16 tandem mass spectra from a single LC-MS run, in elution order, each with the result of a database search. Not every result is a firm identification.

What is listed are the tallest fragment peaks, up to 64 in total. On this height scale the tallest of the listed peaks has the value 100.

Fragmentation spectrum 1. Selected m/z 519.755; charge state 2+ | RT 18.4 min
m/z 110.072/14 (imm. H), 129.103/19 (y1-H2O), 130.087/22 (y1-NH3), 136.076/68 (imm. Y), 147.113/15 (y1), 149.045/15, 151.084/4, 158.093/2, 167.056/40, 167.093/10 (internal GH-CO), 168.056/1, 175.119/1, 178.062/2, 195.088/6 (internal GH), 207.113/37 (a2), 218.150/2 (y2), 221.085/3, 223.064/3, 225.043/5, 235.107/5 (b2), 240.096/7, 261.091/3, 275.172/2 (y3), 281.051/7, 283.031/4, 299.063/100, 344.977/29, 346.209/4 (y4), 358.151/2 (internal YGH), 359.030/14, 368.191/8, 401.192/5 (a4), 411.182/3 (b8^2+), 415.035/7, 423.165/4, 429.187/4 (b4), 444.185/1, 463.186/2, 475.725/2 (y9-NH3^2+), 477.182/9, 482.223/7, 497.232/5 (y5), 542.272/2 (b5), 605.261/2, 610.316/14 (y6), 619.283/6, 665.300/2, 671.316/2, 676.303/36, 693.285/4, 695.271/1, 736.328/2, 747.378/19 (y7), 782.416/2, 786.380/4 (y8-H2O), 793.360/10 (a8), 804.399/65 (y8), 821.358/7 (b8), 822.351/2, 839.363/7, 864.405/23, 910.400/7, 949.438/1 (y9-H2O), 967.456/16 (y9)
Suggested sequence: AYGHLEAGAK, carrying a sodium ion in place of a proton (+21.982 Da) at an undetermined site
Confidence: 90%
Source protein: Glyceraldehyde-3-phosphate dehydrogenase (HMPREF9195_01187, A0AA87NQA6)
Measured neutral mass: 1037.495 Da

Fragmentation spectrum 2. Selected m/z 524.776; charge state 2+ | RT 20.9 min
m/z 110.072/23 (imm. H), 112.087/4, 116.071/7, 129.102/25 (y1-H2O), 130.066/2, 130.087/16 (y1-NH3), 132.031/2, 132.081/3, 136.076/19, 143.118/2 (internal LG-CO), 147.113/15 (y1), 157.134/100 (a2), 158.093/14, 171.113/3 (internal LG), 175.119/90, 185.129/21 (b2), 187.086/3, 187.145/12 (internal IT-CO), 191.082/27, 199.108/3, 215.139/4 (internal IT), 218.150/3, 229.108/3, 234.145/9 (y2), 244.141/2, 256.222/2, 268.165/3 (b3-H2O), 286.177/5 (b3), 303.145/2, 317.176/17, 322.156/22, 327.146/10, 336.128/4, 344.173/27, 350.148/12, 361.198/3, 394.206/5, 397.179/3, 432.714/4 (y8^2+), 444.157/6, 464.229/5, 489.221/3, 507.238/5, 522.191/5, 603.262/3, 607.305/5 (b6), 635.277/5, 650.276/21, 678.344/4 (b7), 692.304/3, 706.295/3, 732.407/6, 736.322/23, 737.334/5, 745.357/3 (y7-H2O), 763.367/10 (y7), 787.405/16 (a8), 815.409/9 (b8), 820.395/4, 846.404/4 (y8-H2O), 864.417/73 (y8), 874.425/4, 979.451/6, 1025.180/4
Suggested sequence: AITLGEAHSK with a sodium ion in place of a proton (+21.982 Da) (unlocalised)
Confidence: 90%
Source protein: DUF5940 domain-containing protein (HMPREF9195_01244, A0AA87TGM3)
Measured neutral mass: 1047.537 Da

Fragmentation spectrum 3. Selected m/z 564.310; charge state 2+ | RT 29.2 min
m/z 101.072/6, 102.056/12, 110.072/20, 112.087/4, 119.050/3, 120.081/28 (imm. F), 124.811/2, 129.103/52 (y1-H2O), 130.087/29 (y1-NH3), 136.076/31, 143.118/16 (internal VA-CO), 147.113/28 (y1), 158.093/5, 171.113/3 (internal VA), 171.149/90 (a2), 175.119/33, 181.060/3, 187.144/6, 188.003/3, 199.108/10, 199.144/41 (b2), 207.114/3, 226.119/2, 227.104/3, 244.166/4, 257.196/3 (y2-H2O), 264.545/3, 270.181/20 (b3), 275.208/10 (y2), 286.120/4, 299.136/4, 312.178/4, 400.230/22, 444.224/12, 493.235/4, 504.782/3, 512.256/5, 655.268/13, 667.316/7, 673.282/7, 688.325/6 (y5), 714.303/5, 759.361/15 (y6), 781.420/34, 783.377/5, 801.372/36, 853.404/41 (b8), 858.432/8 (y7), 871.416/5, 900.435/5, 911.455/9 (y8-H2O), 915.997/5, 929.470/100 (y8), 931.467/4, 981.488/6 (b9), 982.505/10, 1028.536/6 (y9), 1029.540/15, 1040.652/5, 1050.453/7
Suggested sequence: VVAVAEFDKK, carrying a sodium ion in place of a proton (+21.982 Da) at an undetermined site
Confidence: 90%
Source protein: Glutamate dehydrogenase (HMPREF9195_02299, A0AA87NKC4)
Measured neutral mass: 1126.605 Da

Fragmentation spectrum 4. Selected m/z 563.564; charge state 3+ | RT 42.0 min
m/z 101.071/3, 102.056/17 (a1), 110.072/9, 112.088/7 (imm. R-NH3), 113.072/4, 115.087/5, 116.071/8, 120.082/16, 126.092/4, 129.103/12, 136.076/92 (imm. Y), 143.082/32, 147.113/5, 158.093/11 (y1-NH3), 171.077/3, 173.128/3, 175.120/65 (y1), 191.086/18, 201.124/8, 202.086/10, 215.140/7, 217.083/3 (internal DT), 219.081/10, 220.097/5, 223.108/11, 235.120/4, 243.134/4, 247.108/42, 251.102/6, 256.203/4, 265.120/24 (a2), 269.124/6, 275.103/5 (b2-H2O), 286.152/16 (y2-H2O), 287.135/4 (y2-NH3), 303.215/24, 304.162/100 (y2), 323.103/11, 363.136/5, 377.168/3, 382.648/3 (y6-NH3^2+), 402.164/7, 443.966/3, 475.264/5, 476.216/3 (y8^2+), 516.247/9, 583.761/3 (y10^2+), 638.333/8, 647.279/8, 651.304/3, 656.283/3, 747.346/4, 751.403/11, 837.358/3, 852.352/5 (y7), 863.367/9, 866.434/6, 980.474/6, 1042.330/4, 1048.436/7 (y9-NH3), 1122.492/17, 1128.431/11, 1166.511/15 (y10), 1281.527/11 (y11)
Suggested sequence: EYDDTNVANLPDER with a calcium ion in place of two protons (+37.947 Da) (unlocalised)
Confidence: 40%
Measured neutral mass: 1687.670 Da

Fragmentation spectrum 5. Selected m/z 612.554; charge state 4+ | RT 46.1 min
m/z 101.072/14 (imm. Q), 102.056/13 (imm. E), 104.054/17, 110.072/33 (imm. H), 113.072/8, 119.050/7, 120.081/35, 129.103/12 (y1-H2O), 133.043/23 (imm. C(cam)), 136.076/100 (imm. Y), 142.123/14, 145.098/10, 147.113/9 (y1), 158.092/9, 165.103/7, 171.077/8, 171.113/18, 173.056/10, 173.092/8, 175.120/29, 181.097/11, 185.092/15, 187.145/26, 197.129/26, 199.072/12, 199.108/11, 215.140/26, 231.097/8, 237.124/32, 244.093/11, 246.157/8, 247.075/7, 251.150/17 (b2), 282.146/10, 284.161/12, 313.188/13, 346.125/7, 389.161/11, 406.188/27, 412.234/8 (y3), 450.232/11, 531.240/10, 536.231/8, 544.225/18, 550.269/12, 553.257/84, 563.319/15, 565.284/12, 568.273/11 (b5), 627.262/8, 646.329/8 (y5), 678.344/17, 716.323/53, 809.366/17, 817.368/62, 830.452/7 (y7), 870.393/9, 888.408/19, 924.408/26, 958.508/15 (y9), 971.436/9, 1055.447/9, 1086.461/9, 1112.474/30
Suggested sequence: IHTSEYC(+57.02)QLN(+0.98)GAIGAALYAHQK with an M+1 precursor
Confidence: 65%
Measured neutral mass: 2446.187 Da (M+1 peak)

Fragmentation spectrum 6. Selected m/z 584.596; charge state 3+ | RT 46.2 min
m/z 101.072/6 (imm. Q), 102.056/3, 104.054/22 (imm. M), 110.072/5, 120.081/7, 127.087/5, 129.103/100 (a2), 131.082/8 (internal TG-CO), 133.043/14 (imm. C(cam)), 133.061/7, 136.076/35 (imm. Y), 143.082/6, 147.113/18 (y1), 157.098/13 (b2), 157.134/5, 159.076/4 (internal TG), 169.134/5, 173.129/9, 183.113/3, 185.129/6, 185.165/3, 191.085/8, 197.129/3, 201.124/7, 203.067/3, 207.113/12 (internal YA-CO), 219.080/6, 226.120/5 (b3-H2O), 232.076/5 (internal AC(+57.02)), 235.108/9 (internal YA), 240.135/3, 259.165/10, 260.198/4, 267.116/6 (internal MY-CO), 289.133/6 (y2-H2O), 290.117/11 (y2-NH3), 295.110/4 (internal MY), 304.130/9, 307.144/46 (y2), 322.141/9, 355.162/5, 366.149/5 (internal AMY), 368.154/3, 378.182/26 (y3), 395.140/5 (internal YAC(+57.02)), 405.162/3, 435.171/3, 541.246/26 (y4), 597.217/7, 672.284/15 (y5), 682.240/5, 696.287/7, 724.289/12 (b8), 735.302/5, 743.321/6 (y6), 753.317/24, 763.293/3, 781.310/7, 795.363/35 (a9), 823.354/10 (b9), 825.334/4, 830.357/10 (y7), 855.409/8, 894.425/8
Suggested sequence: GVSDQTGGVVSAMYAC(+57.02)K plus a sodium ion in place of a proton (+21.982 Da), site not determined
Confidence: 90%
Source protein: Peptidase M20 dimerisation domain-containing protein (HMPREF9195_00458, A0AA87TFN8)
Measured neutral mass: 1750.766 Da

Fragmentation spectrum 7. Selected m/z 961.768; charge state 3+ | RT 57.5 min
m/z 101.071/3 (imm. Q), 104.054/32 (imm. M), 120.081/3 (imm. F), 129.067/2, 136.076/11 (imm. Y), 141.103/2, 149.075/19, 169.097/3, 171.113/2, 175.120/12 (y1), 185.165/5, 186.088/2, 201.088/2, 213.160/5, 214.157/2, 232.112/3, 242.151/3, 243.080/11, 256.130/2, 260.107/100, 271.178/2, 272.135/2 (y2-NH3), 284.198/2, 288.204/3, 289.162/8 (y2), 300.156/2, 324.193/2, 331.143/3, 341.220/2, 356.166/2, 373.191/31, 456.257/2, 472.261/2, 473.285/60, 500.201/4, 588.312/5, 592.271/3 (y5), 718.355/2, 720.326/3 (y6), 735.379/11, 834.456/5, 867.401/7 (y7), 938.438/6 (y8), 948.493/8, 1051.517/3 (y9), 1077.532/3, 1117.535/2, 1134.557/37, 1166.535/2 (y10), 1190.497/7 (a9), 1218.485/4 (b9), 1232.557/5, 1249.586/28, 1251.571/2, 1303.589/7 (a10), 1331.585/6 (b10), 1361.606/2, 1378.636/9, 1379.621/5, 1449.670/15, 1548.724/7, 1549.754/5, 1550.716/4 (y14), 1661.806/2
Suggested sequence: YSIMRDEC(+57.02)YLPASEDIAFQSTDNR with an M+2 precursor
Confidence: 90%
Elemental formula: C122H185N33O44S2
Monoisotopic mass: 2880.2695 Da
Explained intensity: 22%
Backbone bonds with an ion: 10 of 23
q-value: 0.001
Source protein: Flavin-dependent thymidylate synthase (thyX, A0AA87NT72)
Measured neutral mass: 2882.282 Da (M+2 peak)

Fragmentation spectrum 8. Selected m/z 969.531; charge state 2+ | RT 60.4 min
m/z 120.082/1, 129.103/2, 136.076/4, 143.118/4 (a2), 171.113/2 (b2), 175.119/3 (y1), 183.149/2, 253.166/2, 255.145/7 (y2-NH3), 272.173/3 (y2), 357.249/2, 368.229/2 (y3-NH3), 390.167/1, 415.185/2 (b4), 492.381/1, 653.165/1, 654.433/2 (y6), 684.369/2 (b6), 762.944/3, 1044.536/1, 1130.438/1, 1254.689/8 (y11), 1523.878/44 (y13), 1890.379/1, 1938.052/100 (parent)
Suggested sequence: GLEDIRPITC(+57.02)EIGVLPR
Confidence: 90%
Elemental formula: C84H144N24O26S
Monoisotopic mass: 1937.0404 Da
Explained intensity: 89%
Backbone bonds with an ion: 6 of 16
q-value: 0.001
Source protein: Polyribonucleotide nucleotidyltransferase (pnp, A0AA87NT67)
Measured neutral mass: 1937.047 Da

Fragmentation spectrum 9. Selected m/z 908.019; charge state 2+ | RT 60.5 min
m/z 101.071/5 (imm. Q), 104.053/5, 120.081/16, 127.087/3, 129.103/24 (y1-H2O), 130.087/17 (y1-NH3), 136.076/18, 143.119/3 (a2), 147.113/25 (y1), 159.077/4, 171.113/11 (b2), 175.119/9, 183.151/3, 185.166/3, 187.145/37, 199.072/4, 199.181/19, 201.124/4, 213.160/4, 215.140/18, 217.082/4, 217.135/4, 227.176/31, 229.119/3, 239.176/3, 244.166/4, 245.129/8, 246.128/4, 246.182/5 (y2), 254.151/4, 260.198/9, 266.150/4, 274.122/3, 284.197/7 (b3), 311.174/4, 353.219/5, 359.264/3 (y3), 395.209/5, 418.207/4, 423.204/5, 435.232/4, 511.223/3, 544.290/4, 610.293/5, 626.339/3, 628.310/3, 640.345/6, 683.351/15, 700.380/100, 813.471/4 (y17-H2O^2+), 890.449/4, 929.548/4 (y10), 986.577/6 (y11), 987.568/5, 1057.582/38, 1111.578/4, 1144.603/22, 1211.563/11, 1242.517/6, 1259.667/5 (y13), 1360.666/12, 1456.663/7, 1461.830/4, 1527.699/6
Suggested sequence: IGLASLC(+57.02)IGGGQGTAVIVK with an M+1 precursor
Confidence: 85%
Elemental formula: C79H140N22O24S
Monoisotopic mass: 1813.0132 Da
Explained intensity: 19%
Backbone bonds with an ion: 8 of 18
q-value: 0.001
Source protein: Acetyl-CoA C-acetyltransferase (HMPREF9195_01621, A0AA87TEM2)
Measured neutral mass: 1814.023 Da (M+1 peak)

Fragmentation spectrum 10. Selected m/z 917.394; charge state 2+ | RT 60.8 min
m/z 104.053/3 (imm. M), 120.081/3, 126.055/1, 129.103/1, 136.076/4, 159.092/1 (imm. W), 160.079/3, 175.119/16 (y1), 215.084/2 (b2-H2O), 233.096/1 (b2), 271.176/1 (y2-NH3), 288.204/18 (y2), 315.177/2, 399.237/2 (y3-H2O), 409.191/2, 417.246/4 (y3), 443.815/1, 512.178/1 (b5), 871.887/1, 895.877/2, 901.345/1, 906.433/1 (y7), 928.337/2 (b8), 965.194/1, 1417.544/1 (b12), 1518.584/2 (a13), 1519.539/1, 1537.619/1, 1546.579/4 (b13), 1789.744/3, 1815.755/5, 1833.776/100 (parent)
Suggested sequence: MTAGETWESC(+57.02)LEEIR with a sodium ion in place of a proton (+21.982 Da) (unlocalised)
Confidence: 40%
Measured neutral mass: 1832.773 Da

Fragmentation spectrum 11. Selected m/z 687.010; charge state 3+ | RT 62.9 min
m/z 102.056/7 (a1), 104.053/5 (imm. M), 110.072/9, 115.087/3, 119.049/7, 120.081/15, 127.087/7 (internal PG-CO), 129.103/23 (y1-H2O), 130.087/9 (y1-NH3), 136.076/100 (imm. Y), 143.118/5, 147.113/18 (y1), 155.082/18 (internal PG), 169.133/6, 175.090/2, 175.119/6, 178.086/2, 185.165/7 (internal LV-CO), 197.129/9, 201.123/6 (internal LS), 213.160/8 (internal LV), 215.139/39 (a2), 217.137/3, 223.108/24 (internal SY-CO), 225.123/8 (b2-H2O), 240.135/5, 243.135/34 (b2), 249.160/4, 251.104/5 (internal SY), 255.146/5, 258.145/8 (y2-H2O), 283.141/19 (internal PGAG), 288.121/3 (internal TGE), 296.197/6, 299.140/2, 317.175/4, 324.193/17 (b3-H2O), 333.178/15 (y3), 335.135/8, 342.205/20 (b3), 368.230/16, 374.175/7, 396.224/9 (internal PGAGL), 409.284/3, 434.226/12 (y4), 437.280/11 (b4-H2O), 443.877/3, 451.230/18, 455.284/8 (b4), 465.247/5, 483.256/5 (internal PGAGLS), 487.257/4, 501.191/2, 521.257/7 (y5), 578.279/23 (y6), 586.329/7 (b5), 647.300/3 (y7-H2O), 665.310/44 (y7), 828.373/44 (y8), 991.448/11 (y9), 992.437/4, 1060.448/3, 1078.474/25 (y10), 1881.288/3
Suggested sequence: ELVLMPGAGLSYYSGSTGEK
Confidence: 99%
Elemental formula: C91H143N21O31S
Monoisotopic mass: 2057.9980 Da
Explained intensity: 78%
Backbone bonds with an ion: 13 of 19
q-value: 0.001
Source protein: Outer membrane protein beta-barrel domain-containing protein (HMPREF9195_00661, A0AA87TFW9)
Measured neutral mass: 2058.008 Da

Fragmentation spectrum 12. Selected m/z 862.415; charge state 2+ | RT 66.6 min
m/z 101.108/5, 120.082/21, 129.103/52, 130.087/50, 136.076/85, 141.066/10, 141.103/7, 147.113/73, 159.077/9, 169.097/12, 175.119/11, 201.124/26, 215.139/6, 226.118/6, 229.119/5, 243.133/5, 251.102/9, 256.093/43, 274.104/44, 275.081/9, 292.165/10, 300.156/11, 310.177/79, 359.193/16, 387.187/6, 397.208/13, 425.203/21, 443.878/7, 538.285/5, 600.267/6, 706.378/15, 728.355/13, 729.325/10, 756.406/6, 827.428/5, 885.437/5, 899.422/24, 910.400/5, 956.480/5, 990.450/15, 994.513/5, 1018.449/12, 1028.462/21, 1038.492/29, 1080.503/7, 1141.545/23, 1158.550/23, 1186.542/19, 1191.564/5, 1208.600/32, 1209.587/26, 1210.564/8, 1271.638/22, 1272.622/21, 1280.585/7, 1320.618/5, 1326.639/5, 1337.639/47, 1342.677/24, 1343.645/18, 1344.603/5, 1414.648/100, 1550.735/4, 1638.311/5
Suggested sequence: no confident match
Measured neutral mass: 1722.815 Da

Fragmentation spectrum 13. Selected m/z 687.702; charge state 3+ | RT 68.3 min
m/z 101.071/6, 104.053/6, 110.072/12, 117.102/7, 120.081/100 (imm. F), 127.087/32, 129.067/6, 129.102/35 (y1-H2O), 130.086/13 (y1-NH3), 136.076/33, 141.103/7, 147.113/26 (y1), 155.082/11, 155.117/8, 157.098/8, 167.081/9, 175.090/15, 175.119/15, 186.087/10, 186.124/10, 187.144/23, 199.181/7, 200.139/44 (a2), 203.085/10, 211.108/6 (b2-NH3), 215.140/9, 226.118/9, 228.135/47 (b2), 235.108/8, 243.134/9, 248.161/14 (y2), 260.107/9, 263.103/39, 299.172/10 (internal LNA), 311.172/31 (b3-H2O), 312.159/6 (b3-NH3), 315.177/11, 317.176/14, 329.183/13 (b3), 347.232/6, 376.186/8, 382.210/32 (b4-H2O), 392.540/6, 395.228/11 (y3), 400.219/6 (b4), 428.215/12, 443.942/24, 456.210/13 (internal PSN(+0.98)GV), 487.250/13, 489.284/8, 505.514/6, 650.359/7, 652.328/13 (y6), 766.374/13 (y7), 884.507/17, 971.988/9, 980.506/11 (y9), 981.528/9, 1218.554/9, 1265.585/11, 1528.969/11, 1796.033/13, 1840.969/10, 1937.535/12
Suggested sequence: NLTALPSN(+0.98)GVITLNAADFTK
Confidence: 90%
Elemental formula: C91H149N23O31
Monoisotopic mass: 2060.0790 Da
Explained intensity: 46%
Backbone bonds with an ion: 9 of 19
Measured neutral mass: 2060.084 Da

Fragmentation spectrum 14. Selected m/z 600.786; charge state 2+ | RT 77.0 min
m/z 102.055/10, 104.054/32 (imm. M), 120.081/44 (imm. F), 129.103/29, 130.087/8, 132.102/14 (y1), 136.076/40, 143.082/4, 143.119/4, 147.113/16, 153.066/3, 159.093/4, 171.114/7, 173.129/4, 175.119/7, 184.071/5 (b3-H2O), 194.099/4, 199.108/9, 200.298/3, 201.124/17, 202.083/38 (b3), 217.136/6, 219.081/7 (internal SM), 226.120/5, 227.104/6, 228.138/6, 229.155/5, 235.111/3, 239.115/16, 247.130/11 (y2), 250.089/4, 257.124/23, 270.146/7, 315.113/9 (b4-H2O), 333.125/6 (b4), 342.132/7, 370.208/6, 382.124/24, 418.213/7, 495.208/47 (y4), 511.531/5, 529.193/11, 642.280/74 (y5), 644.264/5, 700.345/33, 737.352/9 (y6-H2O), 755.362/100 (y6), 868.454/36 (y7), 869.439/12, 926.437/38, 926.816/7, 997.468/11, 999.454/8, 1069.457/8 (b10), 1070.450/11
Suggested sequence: GGSMILFPEDI with a sodium ion in place of a proton (+21.982 Da) (unlocalised)
Confidence: 90%
Source protein: diguanylate cyclase (HMPREF9195_00688, A0AA87TFC7)
Measured neutral mass: 1199.557 Da

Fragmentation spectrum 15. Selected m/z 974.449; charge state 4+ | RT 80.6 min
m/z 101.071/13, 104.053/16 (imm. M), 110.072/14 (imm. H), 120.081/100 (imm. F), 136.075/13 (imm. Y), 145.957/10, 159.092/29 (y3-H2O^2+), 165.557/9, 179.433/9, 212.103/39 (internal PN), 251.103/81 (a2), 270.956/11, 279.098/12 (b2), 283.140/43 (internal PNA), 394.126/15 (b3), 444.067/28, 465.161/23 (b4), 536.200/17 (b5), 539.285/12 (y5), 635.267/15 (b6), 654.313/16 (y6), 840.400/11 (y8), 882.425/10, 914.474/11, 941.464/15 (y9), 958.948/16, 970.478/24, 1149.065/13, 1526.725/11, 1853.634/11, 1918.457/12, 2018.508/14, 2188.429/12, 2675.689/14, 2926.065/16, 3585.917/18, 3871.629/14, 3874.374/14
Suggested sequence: DYDAAVIATGHC(+57.02)GFGMGATPNAIANMEAFTSVN(+0.98)GFSTK
Confidence: 60%
Measured neutral mass: 3893.767 Da

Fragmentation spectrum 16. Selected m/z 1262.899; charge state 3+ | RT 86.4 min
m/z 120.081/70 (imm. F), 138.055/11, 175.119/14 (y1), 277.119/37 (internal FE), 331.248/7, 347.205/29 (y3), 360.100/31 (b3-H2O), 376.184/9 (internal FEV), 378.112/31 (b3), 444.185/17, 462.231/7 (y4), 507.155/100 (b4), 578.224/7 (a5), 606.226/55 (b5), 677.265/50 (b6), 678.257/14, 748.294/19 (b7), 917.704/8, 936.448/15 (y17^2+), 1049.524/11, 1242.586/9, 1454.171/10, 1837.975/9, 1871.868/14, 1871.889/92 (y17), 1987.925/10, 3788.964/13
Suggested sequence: C(+39.99)SFEVAAMDLGMGSTFLDPVSSQMGHKESIEDTAR
Confidence: 40%
Measured neutral mass: 3785.675 Da

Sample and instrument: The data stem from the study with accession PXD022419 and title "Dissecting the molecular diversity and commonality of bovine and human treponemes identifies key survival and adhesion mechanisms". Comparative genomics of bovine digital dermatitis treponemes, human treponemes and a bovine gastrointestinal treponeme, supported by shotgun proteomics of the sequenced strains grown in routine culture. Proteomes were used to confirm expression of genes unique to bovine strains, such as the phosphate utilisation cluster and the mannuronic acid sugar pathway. Digestion enzyme: trypsin. The instrument used was Q Exactive.